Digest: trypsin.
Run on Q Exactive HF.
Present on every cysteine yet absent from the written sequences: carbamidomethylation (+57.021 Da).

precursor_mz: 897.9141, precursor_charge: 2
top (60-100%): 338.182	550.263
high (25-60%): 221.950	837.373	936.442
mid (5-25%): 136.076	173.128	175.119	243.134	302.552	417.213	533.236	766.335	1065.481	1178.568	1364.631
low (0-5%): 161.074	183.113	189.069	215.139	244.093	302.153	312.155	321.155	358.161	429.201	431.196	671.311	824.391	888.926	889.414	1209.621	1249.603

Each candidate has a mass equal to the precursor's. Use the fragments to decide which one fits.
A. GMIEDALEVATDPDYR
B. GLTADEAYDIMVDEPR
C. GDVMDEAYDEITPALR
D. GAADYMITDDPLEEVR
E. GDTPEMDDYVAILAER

Choice A (GMIEDALEVATDPDYR). Count of matched b and y ions: 13 for A, 1 for B, 1 for C, 1 for D and 1 for E.

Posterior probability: 99%
Assignments: [(136.076, "imm Y"), (161.074, "a2+"), (175.119, "y1+"), (189.069, "b2+"), (215.139, "IE-CO internal"), (243.134, "IE internal"), (302.153, "b3+"), (321.155, "y2-NH3+"), (338.182, "y2+"), (358.161, "IED internal"), (431.196, "b4+"), (550.263, "y4+"), (766.335, "y6+"), (837.373, "y7+"), (936.442, "y8+"), (1065.481, "y9+"), (1178.568, "y10+"), (1249.603, "y11+"), (1364.631, "y12+")]